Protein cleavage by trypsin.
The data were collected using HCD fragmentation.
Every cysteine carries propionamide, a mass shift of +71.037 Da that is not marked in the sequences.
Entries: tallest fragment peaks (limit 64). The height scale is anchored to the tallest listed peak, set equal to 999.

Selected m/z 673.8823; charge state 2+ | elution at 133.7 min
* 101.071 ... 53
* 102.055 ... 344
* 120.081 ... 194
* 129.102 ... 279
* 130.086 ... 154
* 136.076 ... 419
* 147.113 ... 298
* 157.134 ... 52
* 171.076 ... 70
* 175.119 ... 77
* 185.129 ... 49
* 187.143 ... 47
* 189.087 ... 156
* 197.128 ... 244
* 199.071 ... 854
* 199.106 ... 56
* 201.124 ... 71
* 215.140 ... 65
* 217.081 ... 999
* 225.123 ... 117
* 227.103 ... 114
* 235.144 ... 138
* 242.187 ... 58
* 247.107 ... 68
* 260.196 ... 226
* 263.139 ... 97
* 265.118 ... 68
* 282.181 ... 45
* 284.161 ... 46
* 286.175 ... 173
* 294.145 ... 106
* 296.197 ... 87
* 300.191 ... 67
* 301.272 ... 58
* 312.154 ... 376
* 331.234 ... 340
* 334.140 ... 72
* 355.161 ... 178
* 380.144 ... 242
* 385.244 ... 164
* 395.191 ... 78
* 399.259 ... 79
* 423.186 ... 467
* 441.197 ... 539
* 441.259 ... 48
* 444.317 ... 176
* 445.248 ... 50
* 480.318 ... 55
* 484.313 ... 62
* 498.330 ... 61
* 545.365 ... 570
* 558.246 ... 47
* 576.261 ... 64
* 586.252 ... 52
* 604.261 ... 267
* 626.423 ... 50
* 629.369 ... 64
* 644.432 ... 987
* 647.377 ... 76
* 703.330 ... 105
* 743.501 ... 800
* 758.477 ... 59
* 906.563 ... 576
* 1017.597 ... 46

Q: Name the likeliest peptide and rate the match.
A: [Gln->pyro-Glu]-QISEYVVTLALK
Estimated probability: 99%

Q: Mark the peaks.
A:
* 147.113 = y1
* 260.196 = y2
* 331.234 = y3
* 444.317 = y4
* 545.365 = y5
* 644.432 = y6
* 743.501 = y7
* 906.563 = y8
* 225.123 = b2
* 312.154 = b3
* 441.197 = b4
* 604.261 = b5
* 703.330 = b6
* 129.102 = y1-H2O
* 130.086 = y1-NH3
* 242.187 = y2-H2O
* 626.423 = y6-H2O
* 1017.597 = y9-H2O
* 294.145 = b3-H2O
* 423.186 = b4-H2O
* 586.252 = b5-H2O
* 197.128 = a2
* 284.161 = a3
* 157.134 = int. LA-CO
* 185.129 = int. LA
* 187.143 = int. TL-CO
* 189.087 = int. SE-CO
* 199.071 = int. SE-H2O
* 201.124 = int. IS
* 215.140 = int. TL
* 217.081 = int. SE
* 235.144 = int. YV-CO
* 263.139 = int. YV
* 282.181 = int. VVT-H2O
* 286.175 = int. TLA
* 300.191 = int. VVT
* 380.144 = int. SEY
* 385.244 = int. VTLA
* 399.259 = int. TLAL
* 101.071 = imm. Q
* 102.055 = imm. E
* 136.076 = imm. Y

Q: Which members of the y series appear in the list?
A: y1, y2, y3, y4, y5, y6, y7 and y8.

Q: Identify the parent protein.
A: ATP synthase CF0 B subunit (atpF, G9FIC4, Phaeocystis antarctica), residues 136 to 147 (other genes whose proteins hold it: 1).

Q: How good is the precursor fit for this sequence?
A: We calculate m/z 673.8819, so the error is +0.5 ppm.

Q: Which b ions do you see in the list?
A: b2, b3, b4, b5 and b6.